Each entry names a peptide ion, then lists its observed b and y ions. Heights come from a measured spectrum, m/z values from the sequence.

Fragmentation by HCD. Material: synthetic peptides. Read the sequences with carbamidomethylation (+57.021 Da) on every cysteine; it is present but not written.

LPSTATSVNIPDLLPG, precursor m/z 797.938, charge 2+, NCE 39
```text
173.092 1000 y2,
211.144 28 b2,
286.176 35 y3,
298.176 49 b3,
399.224 10 b4,
470.261 37 b5,
571.309 34 b6,
658.341 33 b7,
757.409 42 b8,
871.452 187 b9,
984.536 94 b10,
1196.616 27 b12,
1309.700 8 b13
```

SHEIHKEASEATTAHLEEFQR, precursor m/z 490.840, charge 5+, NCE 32
```text
175.119 216 y1,
225.098 708 b2,
302.646 51 b5++,
303.178 211 y2,
340.502 32 b9+++,
354.141 316 b3,
366.693 84 b6++,
383.516 96 b10+++,
407.195 69 b11+++,
431.214 144 b7++,
434.886 31 y11+++,
440.877 34 b12+++,
450.246 366 y3,
466.733 220 b8++,
467.225 260 b4,
479.741 913 y7++,
498.239 41 b14+++,
510.249 160 b9++,
515.259 411 y8++,
543.925 32 b15+++,
565.783 826 y9++,
574.770 351 b10++,
579.289 463 y4,
604.284 191 b5,
610.289 273 b11++,
616.302 1000 y16+++,
616.307 1000 y10++,
624.634 80 b17+++,
651.826 326 y11++,
661.989 37 y17+++,
708.331 786 y5,
711.336 35 b13++,
716.347 39 y12++,
795.381 94 y14++,
821.415 711 y6,
861.421 31 b7,
932.458 30 b8,
958.474 179 y7,
1029.511 94 y8
```

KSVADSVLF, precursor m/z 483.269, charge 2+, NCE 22
```text
166.086 812 y1,
279.170 285 y2,
315.203 10 b3,
344.187 47 b7++,
378.239 5 y3,
386.240 11 b4,
400.729 66 b8++,
465.271 6 y4,
501.267 28 b5,
580.298 3 y5,
588.299 49 b6,
651.335 8 y6,
687.367 858 b7,
750.403 2 y7,
800.451 1000 b8
```